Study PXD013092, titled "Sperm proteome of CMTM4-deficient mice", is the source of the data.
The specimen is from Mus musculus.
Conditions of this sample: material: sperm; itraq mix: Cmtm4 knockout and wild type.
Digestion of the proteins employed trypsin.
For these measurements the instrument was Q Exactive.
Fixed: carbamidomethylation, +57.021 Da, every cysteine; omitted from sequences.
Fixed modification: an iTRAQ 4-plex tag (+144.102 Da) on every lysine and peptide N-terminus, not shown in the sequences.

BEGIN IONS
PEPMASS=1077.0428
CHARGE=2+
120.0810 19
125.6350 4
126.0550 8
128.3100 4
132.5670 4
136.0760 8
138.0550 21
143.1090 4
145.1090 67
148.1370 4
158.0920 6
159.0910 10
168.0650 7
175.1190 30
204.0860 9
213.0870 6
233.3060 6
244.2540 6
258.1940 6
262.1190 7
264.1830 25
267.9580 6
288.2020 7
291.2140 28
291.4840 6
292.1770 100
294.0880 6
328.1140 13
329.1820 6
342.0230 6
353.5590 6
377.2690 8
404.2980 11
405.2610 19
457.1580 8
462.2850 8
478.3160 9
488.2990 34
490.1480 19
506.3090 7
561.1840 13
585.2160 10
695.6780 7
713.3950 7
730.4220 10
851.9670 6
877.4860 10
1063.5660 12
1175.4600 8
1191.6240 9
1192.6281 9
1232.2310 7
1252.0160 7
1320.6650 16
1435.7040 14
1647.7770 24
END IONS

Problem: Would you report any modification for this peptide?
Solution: No modification to report.

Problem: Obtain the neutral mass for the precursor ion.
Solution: From (m/z − 1.00728) × 2 we get 2152.071 Da.

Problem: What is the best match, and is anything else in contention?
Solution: FITPDDEQWFNSQLIR 99%

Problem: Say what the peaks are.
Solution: b1 (292.18) | tag ion (145.11) | b3-H2O (488.30) | y1 (175.12) | a1 (264.18) | y13 (1647.78) | immonium F (120.08) | b2 (405.26) | y10 (1320.67) | y11 (1435.70) | internal PDD (328.11) | y8 (1063.57) | internal PDDEQ (585.22) | y7 (877.49) | y6 (730.42) | immonium W (159.09) | y9 13C (1192.63) | a3 (478.32) | y9 (1191.62) | internal PDDE (457.16) | a2 (377.27) | y2 (288.20) | b3 (506.31) | y6-NH3 (713.40) | internal FN (262.12) | internal PD (213.09) | y1-NH3 (158.09) | internal SQL (329.18)

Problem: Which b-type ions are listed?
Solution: b1, b2 and b3.

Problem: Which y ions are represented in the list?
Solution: y1, y2, y6, y7, y8, y9, y10, y11 and y13.

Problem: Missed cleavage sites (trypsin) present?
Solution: There are none.

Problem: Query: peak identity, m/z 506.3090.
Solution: The ion observed at m/z 506.3090 is b3. It represents the first 3 residues (FIT), charge 1+.